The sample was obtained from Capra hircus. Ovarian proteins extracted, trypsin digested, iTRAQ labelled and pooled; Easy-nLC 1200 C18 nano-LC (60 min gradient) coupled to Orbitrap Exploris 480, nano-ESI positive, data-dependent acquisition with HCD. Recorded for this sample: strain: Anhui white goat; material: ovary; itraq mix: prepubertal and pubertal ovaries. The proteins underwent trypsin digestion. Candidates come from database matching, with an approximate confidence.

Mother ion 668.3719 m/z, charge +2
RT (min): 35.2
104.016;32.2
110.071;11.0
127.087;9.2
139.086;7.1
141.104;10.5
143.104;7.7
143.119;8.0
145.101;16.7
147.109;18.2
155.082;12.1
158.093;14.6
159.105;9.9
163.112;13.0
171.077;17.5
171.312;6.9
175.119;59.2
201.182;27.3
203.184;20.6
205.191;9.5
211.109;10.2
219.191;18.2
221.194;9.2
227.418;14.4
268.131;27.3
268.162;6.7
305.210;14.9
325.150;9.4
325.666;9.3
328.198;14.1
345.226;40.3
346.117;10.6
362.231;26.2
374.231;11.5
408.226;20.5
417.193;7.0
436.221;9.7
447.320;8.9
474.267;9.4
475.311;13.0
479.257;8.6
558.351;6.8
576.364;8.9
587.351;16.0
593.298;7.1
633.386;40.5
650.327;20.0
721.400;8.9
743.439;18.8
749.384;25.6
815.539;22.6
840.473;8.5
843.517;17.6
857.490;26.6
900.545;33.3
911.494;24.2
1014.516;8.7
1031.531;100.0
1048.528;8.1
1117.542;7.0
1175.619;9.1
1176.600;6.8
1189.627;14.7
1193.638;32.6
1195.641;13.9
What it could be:
#1 (itraq8)-C(pam)NGVLEGIR	fairly confident, 90%
Mods: an iTRAQ 8-plex tag on the N-terminus and propionamide on C1
Precursor error: +0.7 ppm
Intensity explained: 37%
Bond coverage: 8 of 8
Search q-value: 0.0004
Measured neutral mass: 1334.729 Da
Matched peaks: [(158.09, "y1-NH3"), (175.12, "y1"), (305.21, "cleaved tag"), (328.20, "y3-NH3"), (345.23, "y3"), (474.27, "y4"), (479.26, "b1"), (587.35, "y5"), (593.30, "b2"), (650.33, "b3"), (721.40, "a4"), (743.44, "y7"), (749.38, "b4"), (840.47, "y8-NH3"), (857.49, "y8"), (1031.53, "b7-NH3"), (1048.53, "b7")]